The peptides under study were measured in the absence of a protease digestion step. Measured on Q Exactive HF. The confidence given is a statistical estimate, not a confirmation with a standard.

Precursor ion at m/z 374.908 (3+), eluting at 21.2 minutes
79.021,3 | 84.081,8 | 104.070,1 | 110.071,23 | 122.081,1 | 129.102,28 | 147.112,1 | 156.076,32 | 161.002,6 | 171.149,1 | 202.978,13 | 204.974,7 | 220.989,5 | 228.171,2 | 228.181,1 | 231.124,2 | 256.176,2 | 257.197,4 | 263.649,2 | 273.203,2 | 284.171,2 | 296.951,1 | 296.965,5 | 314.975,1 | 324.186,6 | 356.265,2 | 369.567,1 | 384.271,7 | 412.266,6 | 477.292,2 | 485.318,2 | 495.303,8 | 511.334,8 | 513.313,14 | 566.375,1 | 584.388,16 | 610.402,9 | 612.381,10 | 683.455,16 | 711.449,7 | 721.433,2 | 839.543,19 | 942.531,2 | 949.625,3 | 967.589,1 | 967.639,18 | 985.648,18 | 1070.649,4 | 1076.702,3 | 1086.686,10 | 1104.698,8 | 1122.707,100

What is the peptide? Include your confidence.
1. RVKEVVKKH 99%

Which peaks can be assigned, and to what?
| m/z | ion |
|---|---|
| 84.081 | imm K-NH3 |
| 110.071 | imm H |
| 156.076 | y1 |
| 228.181 | a2 |
| 256.176 | b2 |
| 284.171 | y2 |
| 356.265 | internal VKK |
| 384.271 | b3 |
| 412.266 | y3 |
| 485.318 | a4 |
| 495.303 | b4-H2O |
| 511.334 | y4 |
| 513.313 | b4 |
| 584.388 | a5 |
| 610.402 | y5 |
| 612.381 | b5 |
| 683.455 | a6 |
| 711.449 | b6 |
| 721.433 | y6-H2O |
| 839.543 | b7 |
| 949.625 | b8-H2O |
| 967.639 | b8 |
| 1122.707 | p |

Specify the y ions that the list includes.
y1, y2, y3, y4 and y5.

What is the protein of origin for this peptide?
Heat shock protein HSP 90-beta (HSP90AB1, P08238, Homo sapiens), residues 197 to 205; number of other genes with the same peptide: 1.